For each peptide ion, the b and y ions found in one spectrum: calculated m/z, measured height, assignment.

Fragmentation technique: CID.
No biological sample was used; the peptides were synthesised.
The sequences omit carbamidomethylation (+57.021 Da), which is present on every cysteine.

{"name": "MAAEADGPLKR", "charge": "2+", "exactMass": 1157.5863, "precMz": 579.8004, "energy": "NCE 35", "peak_mz": [175.119, 203.085, 274.122, 285.690, 303.214, 343.203, 378.722, 403.165, 443.243, 474.202, 478.762, 513.351, 514.280, 570.372, 589.229, 685.399, 756.436, 856.387, 885.479, 956.516, 984.482, 1027.553], "ab": [30, 30, 70, 20, 20, 20, 40, 60, 30, 30, 260, 70, 110, 999, 80, 170, 210, 10, 60, 90, 20, 20], "assignment": ["y1", "b2", "b3", "y5^2", "y2", "y6^2", "y7^2", "b4", "y8^2", "b5", "y9^2", "y4", "y10^2", "y5", "b6", "y6", "y7", "b9", "y8", "y9", "b10", "y10"]}

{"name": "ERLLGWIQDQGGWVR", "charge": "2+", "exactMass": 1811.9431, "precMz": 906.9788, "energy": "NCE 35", "peak_mz": [286.151, 512.319, 517.288, 569.341, 574.310, 620.328, 651.323, 677.349, 702.368, 755.420, 764.407, 770.389, 817.395, 842.458, 868.504, 945.454, 996.562, 1058.538, 1111.589, 1239.648, 1244.617, 1301.639, 1353.691, 1414.723, 1527.807, 1539.770, 1638.839], "ab": [10, 30, 20, 20, 40, 10, 10, 50, 929, 30, 20, 30, 70, 589, 50, 90, 50, 100, 999, 30, 50, 120, 20, 40, 50, 20, 60], "assignment": ["b2", "b4", "y4", "b5", "y5", "b10^2", "y11^2", "b12^2", "y6", "b6", "y13^2", "b13^2", "y7", "y14^2", "b7", "y8", "b8", "y9", "b9", "b10", "y10", "y11", "b12", "y12", "y13", "b13", "b14"]}

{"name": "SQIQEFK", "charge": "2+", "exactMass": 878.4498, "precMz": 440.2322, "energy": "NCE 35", "peak_mz": [147.113, 216.098, 276.145, 294.181, 329.182, 332.687, 396.716, 423.224, 457.241, 551.282, 586.283, 664.366, 733.352], "ab": [30, 509, 20, 170, 130, 20, 140, 440, 30, 360, 90, 999, 40], "assignment": ["y1", "b2", "y4^2", "y2", "b3", "y5^2", "y6^2", "y3", "b4", "y4", "b5", "y5", "b6"]}

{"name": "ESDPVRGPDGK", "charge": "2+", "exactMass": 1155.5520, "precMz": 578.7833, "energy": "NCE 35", "peak_mz": [204.134, 332.109, 413.233, 470.746, 473.235, 514.262, 629.337, 684.331, 825.458, 940.485, 953.432, 1010.454], "ab": [246, 15, 999, 92, 61, 169, 46, 46, 200, 15, 415, 31], "assignment": ["y2", "b3", "y8^2", "y9^2", "y5", "y10^2", "y6", "b6", "y8", "y9", "b9", "b10"]}